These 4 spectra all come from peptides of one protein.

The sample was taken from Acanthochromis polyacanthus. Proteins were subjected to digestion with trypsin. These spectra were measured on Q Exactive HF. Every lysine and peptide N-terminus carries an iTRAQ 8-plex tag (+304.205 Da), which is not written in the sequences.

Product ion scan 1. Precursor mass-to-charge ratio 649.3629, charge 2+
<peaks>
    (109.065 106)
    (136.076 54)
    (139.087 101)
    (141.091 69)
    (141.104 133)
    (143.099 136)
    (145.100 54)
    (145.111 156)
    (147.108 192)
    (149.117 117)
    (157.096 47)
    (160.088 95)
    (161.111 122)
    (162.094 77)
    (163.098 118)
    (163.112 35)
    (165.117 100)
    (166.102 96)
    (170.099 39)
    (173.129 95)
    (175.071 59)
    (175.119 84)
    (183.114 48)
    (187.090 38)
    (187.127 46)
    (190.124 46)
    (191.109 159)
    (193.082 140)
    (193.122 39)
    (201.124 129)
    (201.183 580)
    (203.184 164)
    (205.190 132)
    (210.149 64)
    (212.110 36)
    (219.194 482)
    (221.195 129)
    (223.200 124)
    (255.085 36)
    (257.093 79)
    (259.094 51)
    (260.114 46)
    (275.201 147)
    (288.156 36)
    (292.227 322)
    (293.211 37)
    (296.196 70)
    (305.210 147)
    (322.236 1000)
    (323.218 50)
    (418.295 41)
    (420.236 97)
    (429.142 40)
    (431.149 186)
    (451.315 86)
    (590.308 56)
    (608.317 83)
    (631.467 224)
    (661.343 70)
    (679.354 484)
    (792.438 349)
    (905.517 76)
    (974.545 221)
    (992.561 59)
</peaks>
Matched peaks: 175.07 [y(2)-H2O], 193.08 [y(2)], 288.16 [y(3)-H2O], 305.21 [intact tag], 420.24 [b(1)], 590.31 [b(3)-H2O], 608.32 [b(3)], 661.34 [b(4)-H2O], 679.35 [b(4)], 792.44 [b(5)], 905.52 [b(6)], 974.55 [b(7)-H2O], 992.56 [b(7)]
Call: DTSAILSISS
Certainty: 99%

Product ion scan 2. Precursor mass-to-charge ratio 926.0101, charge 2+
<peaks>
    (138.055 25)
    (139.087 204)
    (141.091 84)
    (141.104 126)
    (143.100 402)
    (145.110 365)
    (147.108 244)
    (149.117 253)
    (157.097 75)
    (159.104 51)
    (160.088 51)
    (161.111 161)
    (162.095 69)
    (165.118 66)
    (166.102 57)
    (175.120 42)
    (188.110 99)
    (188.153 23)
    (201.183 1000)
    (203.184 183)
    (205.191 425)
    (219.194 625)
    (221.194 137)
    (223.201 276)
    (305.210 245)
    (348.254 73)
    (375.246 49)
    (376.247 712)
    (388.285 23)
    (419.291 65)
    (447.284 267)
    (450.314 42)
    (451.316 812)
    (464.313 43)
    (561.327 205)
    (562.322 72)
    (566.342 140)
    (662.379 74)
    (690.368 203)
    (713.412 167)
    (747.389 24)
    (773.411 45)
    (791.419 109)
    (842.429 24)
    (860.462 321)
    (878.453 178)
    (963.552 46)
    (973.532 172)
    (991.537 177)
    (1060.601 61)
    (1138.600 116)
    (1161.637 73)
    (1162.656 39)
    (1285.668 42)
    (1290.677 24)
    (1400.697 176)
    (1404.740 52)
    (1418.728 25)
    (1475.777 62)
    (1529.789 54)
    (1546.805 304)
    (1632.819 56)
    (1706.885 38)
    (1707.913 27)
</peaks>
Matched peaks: 305.21 [intact tag], 348.25 [a(1)], 376.25 [b(1)], 419.29 [a(2)], 447.28 [b(2)], 451.32 [y(1)], 561.33 [b(3)], 566.34 [y(2)], 662.38 [a(4)], 690.37 [b(4)], 713.41 [y(3)], 773.41 [b(5)-H2O], 791.42 [b(5)], 878.45 [b(6)], 973.53 [b(7)-H2O], 991.54 [b(7)], 1060.60 [y(6)], 1138.60 [b(8)], 1161.64 [y(7)], 1285.67 [b(9)], 1290.68 [y(8)], 1400.70 [b(10)], 1404.74 [y(9)], 1475.78 [y(10)]
Call: AANETSIFFDK
Certainty: 99%

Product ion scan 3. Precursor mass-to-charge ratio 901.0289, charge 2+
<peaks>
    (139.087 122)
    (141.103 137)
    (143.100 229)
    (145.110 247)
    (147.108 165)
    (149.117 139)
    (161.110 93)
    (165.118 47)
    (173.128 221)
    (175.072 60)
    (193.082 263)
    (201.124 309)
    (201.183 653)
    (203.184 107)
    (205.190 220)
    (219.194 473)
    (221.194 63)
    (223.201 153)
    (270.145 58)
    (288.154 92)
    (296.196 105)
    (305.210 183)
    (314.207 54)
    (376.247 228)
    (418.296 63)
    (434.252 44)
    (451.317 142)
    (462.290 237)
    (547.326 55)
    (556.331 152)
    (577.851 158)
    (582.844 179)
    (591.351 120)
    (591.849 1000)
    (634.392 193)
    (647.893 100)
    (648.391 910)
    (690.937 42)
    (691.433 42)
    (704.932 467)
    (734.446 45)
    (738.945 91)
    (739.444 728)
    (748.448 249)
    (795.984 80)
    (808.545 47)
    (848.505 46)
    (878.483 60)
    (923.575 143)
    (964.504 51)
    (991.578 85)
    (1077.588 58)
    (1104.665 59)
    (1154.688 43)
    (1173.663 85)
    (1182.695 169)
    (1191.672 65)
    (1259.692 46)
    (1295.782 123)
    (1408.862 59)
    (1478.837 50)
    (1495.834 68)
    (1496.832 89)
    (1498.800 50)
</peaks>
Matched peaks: 173.13 [internal-LS-CO], 175.07 [y(2)-H2O], 193.08 [y(2)], 201.12 [internal-LS], 288.15 [y(3)-H2O], 296.20 [internal-ILS-H2O], 305.21 [intact tag], 314.21 [internal-ILS], 376.25 [b(1)], 582.84 [b(6)-H2O(2+)], 591.85 [b(6)(2+)], 648.39 [b(7)(2+)], 704.93 [b(8)(2+)], 739.44 [b(9)-H2O(2+)], 748.45 [b(9)(2+)], 795.98 [b(10)-H2O(2+)], 808.55 [b(2)], 848.51 [b(11)(2+)], 878.48 [y(9)], 923.58 [b(3)], 1182.70 [b(6)], 1295.78 [b(7)], 1408.86 [b(8)]
Call: AKDTSAILSISS
Certainty: 99%

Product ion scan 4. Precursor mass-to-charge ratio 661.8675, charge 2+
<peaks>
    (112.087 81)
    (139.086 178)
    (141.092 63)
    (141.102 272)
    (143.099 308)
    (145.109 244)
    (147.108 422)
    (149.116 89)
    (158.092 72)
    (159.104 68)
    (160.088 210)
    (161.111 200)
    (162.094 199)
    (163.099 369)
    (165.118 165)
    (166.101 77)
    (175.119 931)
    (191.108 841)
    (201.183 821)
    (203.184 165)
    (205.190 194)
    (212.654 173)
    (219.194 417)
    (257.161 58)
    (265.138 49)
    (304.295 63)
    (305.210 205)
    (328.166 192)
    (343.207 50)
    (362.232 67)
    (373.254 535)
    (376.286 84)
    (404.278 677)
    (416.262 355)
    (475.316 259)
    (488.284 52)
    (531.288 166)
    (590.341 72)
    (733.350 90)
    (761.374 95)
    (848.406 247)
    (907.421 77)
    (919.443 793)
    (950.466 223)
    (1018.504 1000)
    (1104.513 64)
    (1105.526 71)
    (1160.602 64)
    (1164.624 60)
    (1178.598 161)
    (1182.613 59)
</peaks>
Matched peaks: 112.09 [imm(R-NH3)], 158.09 [y(1)-NH3], 175.12 [y(1)], 257.16 [y(2)-NH3], 305.21 [intact tag], 373.25 [y(3)], 376.29 [a(1)], 404.28 [b(1)], 475.32 [b(2)], 488.28 [y(4)], 761.37 [y(7)], 848.41 [y(8)], 919.44 [y(9)], 950.47 [b(7)]
Call: VASGSEDVVR
Certainty: 90%

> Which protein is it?
G protein-coupled receptor 37 like 1 (A0A3Q1H3M8).

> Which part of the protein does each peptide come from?
VASGSEDVVR (82-91), AANETSIFFDK (404-414), AKDTSAILSISS (415-426), DTSAILSISS (417-426).

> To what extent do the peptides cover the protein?
33 of 426 residues (8%).